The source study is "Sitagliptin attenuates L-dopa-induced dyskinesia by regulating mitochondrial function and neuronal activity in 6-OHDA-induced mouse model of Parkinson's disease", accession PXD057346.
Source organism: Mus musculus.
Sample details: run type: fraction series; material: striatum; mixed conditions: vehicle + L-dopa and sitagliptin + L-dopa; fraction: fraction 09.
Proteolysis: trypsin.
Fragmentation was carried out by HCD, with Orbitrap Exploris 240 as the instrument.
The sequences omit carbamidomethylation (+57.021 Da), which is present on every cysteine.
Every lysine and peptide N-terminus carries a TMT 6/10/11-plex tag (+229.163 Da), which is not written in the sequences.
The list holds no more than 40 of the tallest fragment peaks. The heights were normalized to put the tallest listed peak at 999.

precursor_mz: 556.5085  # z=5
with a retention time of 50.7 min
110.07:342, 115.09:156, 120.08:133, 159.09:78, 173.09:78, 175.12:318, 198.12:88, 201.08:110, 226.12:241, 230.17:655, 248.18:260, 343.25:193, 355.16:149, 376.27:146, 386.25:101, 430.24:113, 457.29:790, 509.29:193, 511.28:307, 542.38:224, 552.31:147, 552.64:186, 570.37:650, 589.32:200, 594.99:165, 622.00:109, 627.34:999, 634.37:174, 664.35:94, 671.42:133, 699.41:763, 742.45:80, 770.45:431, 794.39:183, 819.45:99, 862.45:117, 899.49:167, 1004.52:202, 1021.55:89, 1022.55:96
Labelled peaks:
175.12 y1 +R
1021.55 y9
511.28 y9++
509.29 y11+++ +FK
552.31 y12+++ +E
594.99 y13+++ +Q
627.34 y14+++ +P
343.25 b1 +I
457.29 b2 +N
570.37 b3 +L
699.41 b4 +E
770.45 b5 +A
899.49 b6 +E
794.39 y7-NH3
1004.52 y9-NH3
819.45 y12-NH3++
542.38 a3
671.42 a4
742.45 a5
173.09 internal TA
198.12 internal PQ-CO
201.08 internal EA
226.12 internal PQ
355.16 internal EPQ
634.37 internal EFK
110.07 imm(H)
120.08 imm(F)
230.17 cleaved tag
552.64 y12+++ iso1
1022.55 y9 iso1
Ranked matches:
#1 INLEAEPQEFKPIGTAHNRR (prob. 99%)
Modifications: only the fixed ones
Elemental formula: C117[13C]8H202N34[15N]2O35
Monoisotopic mass: 2777.5342 Da
Precursor error: -10.1 ppm
Bond coverage: 11 of 19
Organism: Mus musculus